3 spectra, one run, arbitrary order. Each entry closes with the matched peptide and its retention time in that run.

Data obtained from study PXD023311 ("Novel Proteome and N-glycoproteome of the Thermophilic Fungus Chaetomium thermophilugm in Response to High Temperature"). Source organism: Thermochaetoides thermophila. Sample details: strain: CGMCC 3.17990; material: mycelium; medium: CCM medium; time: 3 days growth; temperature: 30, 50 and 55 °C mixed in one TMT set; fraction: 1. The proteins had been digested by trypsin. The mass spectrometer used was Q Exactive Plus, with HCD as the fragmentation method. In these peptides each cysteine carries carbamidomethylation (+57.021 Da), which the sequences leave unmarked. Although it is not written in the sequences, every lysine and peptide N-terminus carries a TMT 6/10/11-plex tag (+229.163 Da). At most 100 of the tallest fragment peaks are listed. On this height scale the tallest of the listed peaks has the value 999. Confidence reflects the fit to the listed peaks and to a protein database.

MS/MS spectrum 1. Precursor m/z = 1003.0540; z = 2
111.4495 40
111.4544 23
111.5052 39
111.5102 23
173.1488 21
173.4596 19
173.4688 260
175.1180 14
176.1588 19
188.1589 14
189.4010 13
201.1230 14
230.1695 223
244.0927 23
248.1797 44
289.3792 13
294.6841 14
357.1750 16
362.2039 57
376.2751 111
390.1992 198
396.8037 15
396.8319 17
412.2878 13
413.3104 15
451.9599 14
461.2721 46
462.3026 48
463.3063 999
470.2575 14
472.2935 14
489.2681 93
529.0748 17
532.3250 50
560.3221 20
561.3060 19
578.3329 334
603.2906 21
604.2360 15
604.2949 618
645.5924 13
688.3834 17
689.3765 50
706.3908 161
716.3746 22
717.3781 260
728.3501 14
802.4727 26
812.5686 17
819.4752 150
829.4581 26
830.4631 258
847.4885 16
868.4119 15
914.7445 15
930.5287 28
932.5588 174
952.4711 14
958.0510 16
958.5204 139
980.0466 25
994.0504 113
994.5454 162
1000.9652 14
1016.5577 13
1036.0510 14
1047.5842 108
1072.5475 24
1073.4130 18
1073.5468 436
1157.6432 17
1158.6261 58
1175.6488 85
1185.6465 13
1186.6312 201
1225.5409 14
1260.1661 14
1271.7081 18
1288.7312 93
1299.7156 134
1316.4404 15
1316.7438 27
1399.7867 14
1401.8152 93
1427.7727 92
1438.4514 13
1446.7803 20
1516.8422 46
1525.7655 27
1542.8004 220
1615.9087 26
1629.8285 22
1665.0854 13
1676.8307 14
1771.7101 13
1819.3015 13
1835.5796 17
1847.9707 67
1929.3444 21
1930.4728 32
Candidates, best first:
- CVDILQDILQN(+0.98)SK: 99%
Peak assignments: tag ion (230.17), QD internal (244.09), LQD internal (357.18), a1 (362.20), y1 (376.28), b1 (390.20), a2 (461.27), y2 (463.31), DILQ internal (470.26), b2 (489.27), y3-H2O (560.32), y3-NH3 (561.31), y3 (578.33), b3 (604.29), y4-H2O (688.38), y4 (706.39), b4 (717.38), a5 (802.47), y5 (819.48), b5 (830.46), a6 (930.53), y6 (932.56), b6 (958.52), p-H2O^2+ (994.05), p-NH3^2+ (994.55), y7 (1047.58), b7 (1073.55), y8-H2O (1157.64), y8-NH3 (1158.63), y8 (1175.65), b8 (1186.63), y9-NH3 (1271.71), y9 (1288.73), b9 (1299.72), a10 (1399.79), y10 (1401.82), b10 (1427.77), y11 (1516.84), b11-NH3 (1525.77), b11 (1542.80), y12 (1615.91), b12 (1629.83)
Eluted at 33.4 min

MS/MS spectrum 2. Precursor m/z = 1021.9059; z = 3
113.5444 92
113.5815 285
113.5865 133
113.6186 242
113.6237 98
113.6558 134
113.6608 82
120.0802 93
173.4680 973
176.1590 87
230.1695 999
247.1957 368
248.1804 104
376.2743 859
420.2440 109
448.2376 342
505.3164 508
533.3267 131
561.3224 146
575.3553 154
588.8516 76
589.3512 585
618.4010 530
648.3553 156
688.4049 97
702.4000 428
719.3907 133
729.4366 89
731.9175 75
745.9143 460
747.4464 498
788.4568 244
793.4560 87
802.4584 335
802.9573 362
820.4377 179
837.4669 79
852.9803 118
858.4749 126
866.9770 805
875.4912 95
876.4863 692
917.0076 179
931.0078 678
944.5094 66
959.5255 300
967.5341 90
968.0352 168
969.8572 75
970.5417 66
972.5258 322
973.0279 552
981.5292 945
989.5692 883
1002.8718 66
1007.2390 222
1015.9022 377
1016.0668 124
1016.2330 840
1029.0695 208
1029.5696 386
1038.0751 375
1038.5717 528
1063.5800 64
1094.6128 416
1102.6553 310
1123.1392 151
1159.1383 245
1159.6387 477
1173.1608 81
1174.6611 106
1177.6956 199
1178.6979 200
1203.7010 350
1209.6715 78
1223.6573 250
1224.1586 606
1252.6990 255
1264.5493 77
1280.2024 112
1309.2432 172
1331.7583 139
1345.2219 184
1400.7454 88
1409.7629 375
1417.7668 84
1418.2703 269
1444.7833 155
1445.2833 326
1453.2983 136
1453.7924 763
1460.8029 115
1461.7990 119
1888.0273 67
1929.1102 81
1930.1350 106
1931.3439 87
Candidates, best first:
- W(+31.99)LSATKPESLEQTILEELEK: 90%
Peak assignments: tag ion (230.17), y1 (376.27), a1 (420.24), b1 (448.24), y2 (505.32), a2 (533.33), b2 (561.32), b6^2+ (589.35), y3 (618.40), b3 (648.36), b8^2+ (702.40), b4 (719.39), y4-H2O (729.44), b9^2+ (745.91), y4 (747.45), b10-H2O^2+ (793.46), b10^2+ (802.46), b10^2+ isotope (802.96), b5 (820.44), y5-H2O (858.47), b11^2+ (866.98), y5 (876.49), b12^2+ (931.01), b13^2+ (981.53), y6 (989.57), p-H2O^3+ (1015.90), p-NH3^3+ (1016.23), b14-H2O^2+ (1029.07), b14-H2O^2+ isotope (1029.57), b14^2+ (1038.08), b14^2+ isotope (1038.57), b15^2+ (1094.61), y7 (1102.66), b16^2+ (1159.14), b16^2+ isotope (1159.64), y16^2+ (1173.16), b6 (1177.70), b6 isotope (1178.70), y8 (1203.70), b17^2+ (1223.66), b17^2+ isotope (1224.16), b18^2+ (1280.20), y9 (1331.76), y10 (1460.80), y10 isotope (1461.80)
Eluted at 34.6 min

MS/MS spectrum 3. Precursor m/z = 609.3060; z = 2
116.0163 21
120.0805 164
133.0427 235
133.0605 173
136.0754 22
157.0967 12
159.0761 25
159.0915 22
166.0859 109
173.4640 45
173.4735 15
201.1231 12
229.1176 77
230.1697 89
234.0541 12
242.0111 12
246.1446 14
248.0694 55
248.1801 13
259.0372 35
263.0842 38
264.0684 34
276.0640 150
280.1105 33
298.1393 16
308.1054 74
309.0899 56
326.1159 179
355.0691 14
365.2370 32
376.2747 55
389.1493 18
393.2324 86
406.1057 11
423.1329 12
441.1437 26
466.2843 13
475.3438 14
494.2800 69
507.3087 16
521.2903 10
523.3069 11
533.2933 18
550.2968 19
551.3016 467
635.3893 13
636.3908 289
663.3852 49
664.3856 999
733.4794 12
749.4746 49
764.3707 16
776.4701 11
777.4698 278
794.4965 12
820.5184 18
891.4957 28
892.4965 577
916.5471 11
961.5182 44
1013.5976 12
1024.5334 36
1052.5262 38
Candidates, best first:
- YTGIIDCF: 99%
Peak assignments: Imm-F (120.08), Imm-C(cam) (133.04), Imm-Y (136.08), TG internal (159.08), y1 (166.09), ID-CO internal (201.12), ID internal (229.12), tag ion (230.17), DC-CO internal (248.07), DC internal (276.06), y2-H2O (308.11), y2 (326.12), a1 (365.24), IDC internal (389.15), b1 (393.23), y3-H2O (423.13), y3 (441.14), a2 (466.28), b2 (494.28), a3 (523.31), b3-H2O (533.29), b3 (551.30), a4 (636.39), b4 (664.39), a5 (749.47), b5 (777.47), b6 (892.50), a7 (1024.53), b7 (1052.53)
Eluted at 32.8 min